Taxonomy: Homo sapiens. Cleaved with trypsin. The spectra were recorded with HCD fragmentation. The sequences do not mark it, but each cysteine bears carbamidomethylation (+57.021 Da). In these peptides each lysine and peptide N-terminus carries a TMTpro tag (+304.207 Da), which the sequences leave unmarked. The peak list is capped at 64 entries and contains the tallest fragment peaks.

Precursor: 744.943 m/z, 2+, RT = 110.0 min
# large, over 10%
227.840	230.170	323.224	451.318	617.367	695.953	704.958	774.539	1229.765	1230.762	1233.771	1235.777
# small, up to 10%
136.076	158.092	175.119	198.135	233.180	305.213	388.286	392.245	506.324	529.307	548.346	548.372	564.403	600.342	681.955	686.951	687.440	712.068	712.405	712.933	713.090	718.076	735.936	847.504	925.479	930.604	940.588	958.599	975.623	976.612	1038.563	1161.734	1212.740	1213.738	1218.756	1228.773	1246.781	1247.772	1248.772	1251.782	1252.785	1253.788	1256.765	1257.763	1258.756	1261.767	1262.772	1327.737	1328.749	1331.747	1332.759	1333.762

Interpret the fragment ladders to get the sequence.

The precursor is at m/z 744.943, its charge is 2+, and its neutral mass is 1487.871 Da.

y-ion series, C-terminus onward, starting at 19.018 (water plus a proton):
y1 451.318: +432.300 = K(+304.21)
y2 564.403: +113.085 = L/I
y4 774.539: +210.136 = possibly L/I + P
The whole peptide (MH+) lies 714.34 above the last y ion, matching a gap that this step does not resolve

We read the b series from the N-terminus, starting from a proton (1.007):
b1 392.245: +391.238 = S with the terminal +304.21
b2 548.346: +156.101 = R
b(n) 925.479: +377.133 = a gap that this step does not resolve
b(n) 1038.563: +113.084 = L/I
Gap between the last b ion and the whole peptide (MH+, less water): 432.31 = K(+304.21)

Across the two ladders, b 548.346 to the complement of y 774.539: 167.00 = S(+79.97)

These steps get as far as SRS(ph)[210.136]LK, leaving the gaps open. Any L could be I.

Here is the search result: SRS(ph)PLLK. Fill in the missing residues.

210.136 = PL (calculated 210.137)
Its calculated mass is 1487.872 Da, and the precursor gives 1487.871.

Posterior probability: 0.95
Fragment matches: parent-H3PO4^2 695.953, b3-H3PO4 617.367, y4 774.539, y1 451.318, intact tag 305.213, b2 548.346, y2 564.403, b6 1038.563, parent-H2O^2 735.936, b1 392.245, b6-H3PO4 940.588, b5 925.479